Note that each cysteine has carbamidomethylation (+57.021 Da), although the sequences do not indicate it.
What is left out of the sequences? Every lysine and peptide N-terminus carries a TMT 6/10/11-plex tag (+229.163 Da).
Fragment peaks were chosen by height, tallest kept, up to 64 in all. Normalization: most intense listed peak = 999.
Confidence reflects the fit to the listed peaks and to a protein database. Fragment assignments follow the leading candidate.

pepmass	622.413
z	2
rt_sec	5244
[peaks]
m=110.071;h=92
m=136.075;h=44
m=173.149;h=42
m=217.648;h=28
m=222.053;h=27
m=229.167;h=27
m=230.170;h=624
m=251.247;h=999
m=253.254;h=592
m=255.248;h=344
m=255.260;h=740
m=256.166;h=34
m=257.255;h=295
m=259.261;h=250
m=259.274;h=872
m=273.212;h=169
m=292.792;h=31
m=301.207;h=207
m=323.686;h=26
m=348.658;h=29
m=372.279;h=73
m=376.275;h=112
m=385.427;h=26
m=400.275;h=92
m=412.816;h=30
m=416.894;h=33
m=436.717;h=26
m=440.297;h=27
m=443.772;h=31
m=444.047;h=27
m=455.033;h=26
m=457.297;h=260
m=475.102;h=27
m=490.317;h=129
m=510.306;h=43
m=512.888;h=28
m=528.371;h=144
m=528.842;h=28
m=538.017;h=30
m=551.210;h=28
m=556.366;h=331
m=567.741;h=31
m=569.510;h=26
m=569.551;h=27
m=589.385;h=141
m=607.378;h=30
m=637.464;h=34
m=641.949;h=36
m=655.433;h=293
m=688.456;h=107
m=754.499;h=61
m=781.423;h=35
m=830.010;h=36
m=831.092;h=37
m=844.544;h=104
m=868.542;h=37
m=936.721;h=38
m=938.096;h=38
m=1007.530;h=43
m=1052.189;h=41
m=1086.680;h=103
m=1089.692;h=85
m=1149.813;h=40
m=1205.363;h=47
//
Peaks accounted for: y1 +K = 376.275 | y2 +N = 490.317 | y3 +V = 589.385 | y4 +V = 688.456 | y6 +GV = 844.544 | b1 +A = 301.207 | b2 +V = 400.275 | b3 +G = 457.297 | b4 +V = 556.366 | b5 +V = 655.433 | b6 +V = 754.499 | b7 +N = 868.542 | a1 = 273.212 | a2 = 372.279 | a4 = 528.371 | int VGV = 256.166 | intact tag = 230.170
ID: AVGVVVNK
P(correct): 0.99
Modifications: only the fixed ones
Elemental formula: C51[13C]8H104N12[15N]2O14
Theoretical neutral mass: 1242.8066 Da
Cleavages seen: 7 of 7
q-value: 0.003
Species: Mytilus galloprovincialis
Specificity: one end was not made by the enzyme
Order taken from the database: none

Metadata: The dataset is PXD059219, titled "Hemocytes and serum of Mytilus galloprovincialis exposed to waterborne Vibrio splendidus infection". The sample analysed here came from Mytilus galloprovincialis. Experimental condition: run type: fraction series; material: hemocytes; tmt mix: 5 control and 5 Vibrio splendidus infected pools; fraction: high pH fraction 7. Peptides were produced with trypsin as the protease. MS instrument: LTQ Orbitrap Elite.